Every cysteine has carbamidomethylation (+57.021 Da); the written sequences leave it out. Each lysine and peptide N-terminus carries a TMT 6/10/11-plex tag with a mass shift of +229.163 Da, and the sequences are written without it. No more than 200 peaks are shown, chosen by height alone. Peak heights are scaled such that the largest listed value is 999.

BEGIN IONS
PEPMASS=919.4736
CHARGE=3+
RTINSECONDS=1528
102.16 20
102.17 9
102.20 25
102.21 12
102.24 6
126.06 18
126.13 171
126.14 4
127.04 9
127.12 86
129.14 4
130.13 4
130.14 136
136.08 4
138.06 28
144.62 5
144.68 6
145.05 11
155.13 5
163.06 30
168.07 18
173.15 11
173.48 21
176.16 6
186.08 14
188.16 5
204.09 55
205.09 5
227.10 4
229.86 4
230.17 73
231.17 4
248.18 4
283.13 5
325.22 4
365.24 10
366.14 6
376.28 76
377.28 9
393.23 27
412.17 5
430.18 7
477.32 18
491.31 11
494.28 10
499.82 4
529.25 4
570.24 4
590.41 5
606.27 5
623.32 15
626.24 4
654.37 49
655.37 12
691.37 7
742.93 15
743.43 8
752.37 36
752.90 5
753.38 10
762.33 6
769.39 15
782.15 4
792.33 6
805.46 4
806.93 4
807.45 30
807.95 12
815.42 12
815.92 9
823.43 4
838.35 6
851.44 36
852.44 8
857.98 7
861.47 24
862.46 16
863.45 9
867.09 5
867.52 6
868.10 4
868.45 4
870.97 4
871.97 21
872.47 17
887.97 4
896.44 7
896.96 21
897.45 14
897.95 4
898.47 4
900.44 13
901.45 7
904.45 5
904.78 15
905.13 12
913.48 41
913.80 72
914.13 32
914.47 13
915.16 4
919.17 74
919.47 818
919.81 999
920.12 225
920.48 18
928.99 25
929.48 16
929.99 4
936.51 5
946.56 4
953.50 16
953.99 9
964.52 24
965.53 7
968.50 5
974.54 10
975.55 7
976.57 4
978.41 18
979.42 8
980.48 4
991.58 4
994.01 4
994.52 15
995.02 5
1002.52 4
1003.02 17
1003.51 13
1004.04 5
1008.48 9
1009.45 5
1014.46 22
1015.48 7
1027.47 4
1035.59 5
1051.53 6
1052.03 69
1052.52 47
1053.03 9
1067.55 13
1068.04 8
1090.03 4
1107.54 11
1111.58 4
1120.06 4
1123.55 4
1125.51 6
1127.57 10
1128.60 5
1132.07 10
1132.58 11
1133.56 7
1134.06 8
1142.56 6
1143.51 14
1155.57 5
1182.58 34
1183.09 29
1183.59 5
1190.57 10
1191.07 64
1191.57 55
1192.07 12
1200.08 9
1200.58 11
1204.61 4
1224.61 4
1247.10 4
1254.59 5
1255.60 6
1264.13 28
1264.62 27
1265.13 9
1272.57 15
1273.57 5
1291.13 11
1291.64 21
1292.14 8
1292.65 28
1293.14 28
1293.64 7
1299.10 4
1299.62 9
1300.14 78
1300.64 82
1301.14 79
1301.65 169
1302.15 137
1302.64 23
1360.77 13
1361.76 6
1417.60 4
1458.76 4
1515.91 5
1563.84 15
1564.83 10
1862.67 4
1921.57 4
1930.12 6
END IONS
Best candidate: YTEEVIYKEENMDYDK
Probability: 99%
PTMs: only the fixed ones
Monoisotopic mass: 2755.3871 Da
Precursor error: +4.3 ppm
Bonds covered: 15 of 15
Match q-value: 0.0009
Fragment annotation: 376.28 [y1], 491.31 [y2], 654.37 [y3], 769.39 [y4], 900.44 [y5], 1014.46 [y6], 1143.51 [y7], 1272.57 [y8], 815.42 [y9++], 896.96 [y10++], 953.50 [y11++], 1003.02 [y12++], 1067.55 [y13++], 1132.07 [y14++], 1182.58 [y15++], 393.23 [b1], 494.28 [b2], 623.32 [b3], 752.37 [b4], 851.44 [b5], 964.52 [b6], 1127.57 [b7], 742.93 [b8++], 807.45 [b9++], 871.97 [b10++], 928.99 [b11++], 994.52 [b12++], 1052.03 [b13++], 1133.56 [b14++], 1191.07 [b15++], 1125.51 [y7-H2O], 994.01 [y12-H2O++], 1123.55 [y14-NH3++], 863.45 [b10-NH3++], 365.24 [a1], 913.48 [precursor-H2O+++], 919.47 [precursor+++], 136.08 [imm(Y)], 230.17 [whole tag], 126.13 [reporter], 127.12 [reporter], 129.14 [reporter], 130.13 [reporter], 130.14 [reporter], 377.28 [y1 iso1], 655.37 [y3 iso1], 743.43 [b8++ iso1], 753.38 [b4 iso1], 807.95 [b9++ iso1], 815.92 [y9++ iso1], 852.44 [b5 iso1], 872.47 [b10++ iso1], 897.45 [y10++ iso1], 897.95 [y10++ iso2], 919.81 [precursor+++ iso1], 929.48 [b11++ iso1], 929.99 [b11++ iso2], 965.53 [b6 iso1], 995.02 [b12++ iso1], 1003.51 [y12++ iso1], 1052.52 [b13++ iso1], 1053.03 [b13++ iso2], 1132.58 [y14++ iso1], 1134.06 [b14++ iso1], 1183.09 [y15++ iso1], 1183.59 [y15++ iso2], 1191.57 [b15++ iso1], 1192.07 [b15++ iso2], 1273.57 [y8 iso1]

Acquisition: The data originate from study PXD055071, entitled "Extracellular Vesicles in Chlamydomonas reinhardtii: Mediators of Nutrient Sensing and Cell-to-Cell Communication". Sample organism: Chlamydomonas reinhardtii. Experimental condition: material: extracellular vesicles from culture medium. Enzyme used for proteolysis: trypsin. Instrument: Orbitrap Fusion; fragmentation: HCD.